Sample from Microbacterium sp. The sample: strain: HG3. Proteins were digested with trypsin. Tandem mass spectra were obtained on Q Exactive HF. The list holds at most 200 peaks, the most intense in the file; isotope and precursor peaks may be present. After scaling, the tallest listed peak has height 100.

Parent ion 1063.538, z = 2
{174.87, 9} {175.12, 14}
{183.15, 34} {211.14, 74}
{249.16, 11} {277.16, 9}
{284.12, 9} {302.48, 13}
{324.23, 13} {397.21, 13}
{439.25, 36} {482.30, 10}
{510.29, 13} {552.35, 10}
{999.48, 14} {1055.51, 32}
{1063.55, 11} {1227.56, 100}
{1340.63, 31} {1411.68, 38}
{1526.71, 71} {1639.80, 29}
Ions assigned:
* 175.12 = y1
* 1055.51 = y8
* 1227.56 = y10
* 1340.63 = y11
* 1411.68 = y12
* 1526.71 = y13
* 1639.80 = y14
* 277.16 = b2
* 249.16 = a2
* 183.15 = LP-CO internal
* 211.14 = LP internal
* 439.25 = PLID internal
* 510.29 = PLIDA internal
Likeliest peptide: YLPLIDAIGDAELEQFYR (prob. 90%)
Molecular formula: C99H148N22O30 | Intensity explained: 83% | Backbone bonds with an ion: 8 of 17 | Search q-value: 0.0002